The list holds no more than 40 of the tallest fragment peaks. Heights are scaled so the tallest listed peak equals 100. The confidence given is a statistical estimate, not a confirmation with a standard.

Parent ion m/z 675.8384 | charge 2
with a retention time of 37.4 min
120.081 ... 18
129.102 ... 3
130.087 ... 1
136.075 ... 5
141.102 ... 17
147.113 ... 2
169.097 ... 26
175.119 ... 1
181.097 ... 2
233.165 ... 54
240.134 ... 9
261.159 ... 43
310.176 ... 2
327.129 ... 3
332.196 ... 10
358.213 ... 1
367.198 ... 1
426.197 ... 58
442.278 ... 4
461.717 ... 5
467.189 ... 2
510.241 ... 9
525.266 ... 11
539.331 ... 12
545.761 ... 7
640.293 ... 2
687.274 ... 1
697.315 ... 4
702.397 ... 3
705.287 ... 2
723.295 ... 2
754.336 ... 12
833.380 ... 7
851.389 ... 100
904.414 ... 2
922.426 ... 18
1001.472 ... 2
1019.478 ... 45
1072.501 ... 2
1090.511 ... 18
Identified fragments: 147.113 [y1]; 310.176 [y2]; 367.198 [y3]; 525.266 [y5]; 640.293 [y6]; 697.315 [y7]; 754.336 [y8]; 851.389 [y9]; 426.197 [y9(2+)]; 922.426 [y10]; 461.717 [y10(2+)]; 1019.478 [y11]; 510.241 [y11(2+)]; 1090.511 [y12]; 545.761 [y12(2+)]; 261.159 [b2]; 332.196 [b3]; 129.102 [y1-18]; 130.087 [y1-17]; 833.380 [y9-18]; 904.414 [y10-18]; 1001.472 [y11-18]; 1072.501 [y12-18]; 233.165 [a2]; 141.102 [internal AP-28]; 169.097 [internal AP]; 240.134 [internal APA]; 327.129 [internal PGGD]; 120.081 [F immonium]; 136.075 [Y immonium]
Call: FIAPAPGGDGTGYK
Reliability: 99%
Mods: none | Error: +0.5 ppm | Share of listed intensity explained: 94% | Cleavages seen: 11 of 13 | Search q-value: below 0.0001 | Precursor neutral mass: 1349.662 Da | Residues the ladder does not order: F1-I2, G10-T11

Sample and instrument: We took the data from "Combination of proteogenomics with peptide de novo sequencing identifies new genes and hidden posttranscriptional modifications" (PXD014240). Sample: Sordaria macrospora. Sample details: strain: R19027 (wild type); genotype: wild type; genome: PRJNA391581; material: mycelium; time: 7 days; medium: BMM liquid medium; method: trypsin digestion, pH 8. Proteolysis was carried out with trypsin.